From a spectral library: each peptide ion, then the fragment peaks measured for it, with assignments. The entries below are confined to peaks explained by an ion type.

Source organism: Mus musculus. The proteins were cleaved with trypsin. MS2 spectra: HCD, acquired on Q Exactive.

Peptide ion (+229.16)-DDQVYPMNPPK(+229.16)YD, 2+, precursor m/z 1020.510
136.076: 4 <immonium Y>
230.170: 47 <intact tag>
343.143: 5 <internal PMN>
345.197: 24 <b1+>
460.224: 100 <b2+>
552.371: 9 <internal PPK(+229.16)>
560.288: 12 <a3+>
588.283: 81 <b3+>
654.367: 4 <y3+>
659.357: 26 <a4+>
687.351: 46 <b4+>
751.419: 21 <y4+>
822.418: 14 <a5+>
830.462: 4 <y5-H2O+>
848.473: 55 <y5+>
850.412: 34 <b5+>
962.516: 5 <y6+>
1190.604: 8 <y8+>
1192.551: 4 <b8+>
Match confidence: 0.99

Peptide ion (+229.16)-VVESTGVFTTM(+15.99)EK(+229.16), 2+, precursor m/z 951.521
120.081: 10 <immonium F>
230.171: 100 <intact tag>
301.244: 22 <a1+>
329.239: 33 <b1+>
376.276: 37 <y1+>
400.313: 4 <a2+>
428.308: 17 <b2+>
505.319: 7 <y2+>
557.351: 16 <b3+>
588.356: 8 <y3-CH4SO+>
644.385: 6 <b4+>
689.406: 6 <y4-CH4SO+>
784.440: 4 <b6-H2O+>
790.455: 5 <y5-CH4SO+>
802.454: 10 <b6+>
873.524: 3 <a7+>
874.527: 3 <a7+ 13C>
901.522: 12 <b7+>
919.522: 15 <prec-CH4SO++>
920.029: 24 <prec-CH4SO++ 13C>
937.522: 8 <y6-CH4SO+>
1048.589: 3 <b8+>
1049.592: 4 <b8+ 13C>
1093.607: 4 <y8-CH4SO+>
1281.687: 3 <y10-CH4SO+>
1282.689: 4 <y10-CH4SO+ 13C>
Match confidence: 0.99

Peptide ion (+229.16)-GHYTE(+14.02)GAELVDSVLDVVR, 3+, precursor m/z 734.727
102.056: 7 <immonium E>
110.072: 8 <immonium H>
136.076: 33 <immonium Y>
175.119: 40 <y1+>
183.077: 14 <internal E(+14.02)G-H2O>
187.108: 6 <internal SV>
201.087: 100 <internal E(+14.02)G>
215.103: 7 <internal VD>
230.171: 23 <intact tag>
257.161: 7 <y2-NH3+>
258.108: 7 <internal GAE>
272.124: 13 <internal E(+14.02)GA>
274.188: 6 <y2+>
284.124: 13 <internal TE(+14.02)G-H2O>
287.192: 16 <b1+>
294.161: 8 <b3++>
302.135: 11 <internal TE(+14.02)G>
314.171: 5 <internal AEL>
328.187: 7 <internal LVD>
335.679: 13 <b4-H2O++>
344.685: 18 <b4++>
373.256: 42 <y3+>
396.256: 24 <a2+>
401.167: 7 <internal E(+14.02)GAE>
407.209: 13 <b5-H2O++>
416.214: 11 <b5++>
424.251: 75 <b2+>
435.719: 19 <b6-H2O++>
444.725: 61 <b6++>
471.235: 10 <b7-H2O++>
480.243: 50 <b7++>
488.283: 12 <y4+>
535.759: 14 <b8-H2O++>
544.765: 44 <b8++>
559.320: 21 <a3+>
587.314: 47 <b3+>
601.308: 7 <b9++>
601.368: 21 <y5+>
601.808: 10 <b9++ 13C>
660.366: 7 <a4+>
670.352: 18 <b4-H2O+>
688.362: 48 <b4+>
700.435: 9 <y6+>
787.468: 33 <y7+>
888.442: 16 <b6+>
902.495: 38 <y8+>
959.481: 6 <b7+>
1001.564: 17 <y9+>
1088.522: 8 <b8+>
1114.648: 6 <y10+>
Match confidence: 0.90

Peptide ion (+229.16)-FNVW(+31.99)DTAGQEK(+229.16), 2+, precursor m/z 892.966
230.170: 100 <intact tag>
349.244: 13 <a1+>
376.276: 26 <y1+>
377.239: 17 <b1+>
463.287: 7 <a2+>
487.309: 1 <y2-H2O+>
491.282: 22 <b2+>
505.319: 8 <y2+>
562.356: 10 <a3+>
590.351: 8 <b3+>
616.353: 1 <y3-NH3+>
633.377: 3 <y3+>
690.399: 11 <y4+>
761.436: 4 <y5+>
780.426: 2 <a4+>
808.419: 3 <b4+>
862.484: 13 <y6+>
883.962: 1 <prec-H2O++>
884.459: 2 <prec-NH3++>
884.954: 3 <prec-NH3++ 13C>
923.447: 16 <b5+>
977.514: 3 <y7+>
1024.500: 3 <b6+>
1095.533: 2 <b7+>
1178.555: 3 <y8-NH3+>
1280.613: 1 <b9+>
1408.692: 1 <y10+>
Match confidence: 0.90